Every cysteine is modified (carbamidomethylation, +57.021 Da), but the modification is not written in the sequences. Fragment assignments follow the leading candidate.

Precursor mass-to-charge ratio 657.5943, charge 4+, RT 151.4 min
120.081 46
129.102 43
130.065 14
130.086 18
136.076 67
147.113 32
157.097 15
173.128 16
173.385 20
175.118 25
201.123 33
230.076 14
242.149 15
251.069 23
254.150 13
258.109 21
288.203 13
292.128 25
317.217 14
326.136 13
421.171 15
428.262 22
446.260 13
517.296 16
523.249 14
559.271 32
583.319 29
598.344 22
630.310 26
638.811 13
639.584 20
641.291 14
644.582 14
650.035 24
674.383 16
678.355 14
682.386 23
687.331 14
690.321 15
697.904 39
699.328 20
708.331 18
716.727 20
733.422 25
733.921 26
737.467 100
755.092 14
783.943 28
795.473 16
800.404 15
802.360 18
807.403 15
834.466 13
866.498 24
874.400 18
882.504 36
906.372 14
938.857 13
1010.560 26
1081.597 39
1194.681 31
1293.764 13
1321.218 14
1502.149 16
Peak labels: 147.113 = y1+ +K | 317.217 = y3+ +GL | 446.260 = y4+ +E | 583.319 = y5+ +H | 682.386 = y6+ +V | 795.473 = y7+ +L | 882.504 = y8+ +S | 1010.560 = y9+ +Q | 1081.597 = y10+ +A | 1194.681 = y11+ +L | 1293.764 = y12+ +V | 697.904 = y13++ +T | 733.422 = y14++ +A | 783.943 = y15++ +T | 834.466 = y16++ +T | 559.271 = b5+ | 630.310 = b6+ +A | 687.331 = b7+ +G | 802.360 = b8+ +D | 129.102 = y1-H2O+ | 130.086 = y1-NH3+ | 708.331 = b15-H2O++ | 800.404 = b17-H2O++ | 230.076 = internal-GDG | 733.921 = y14++ isotope
Best match: KTDDVAGDGTTTATVLAQSLVHEGLK 0.99
Molecular formula: C111H187N31O42; Monoisotopic mass: 2626.3450 Da; Precursor mass error: +1.2 ppm; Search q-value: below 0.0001

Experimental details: Label-free metaproteomics of stool microbes from healthy volunteers and ulcerative colitis patients, run in parallel with 16S rRNA sequencing, to find proteins differing between the groups. A subset of samples was also enriched with a biotinylated fluorophosphonate probe to profile active serine hydrolases. Protease: trypsin. Note that the data were acquired on Orbitrap Fusion with HCD fragmentation.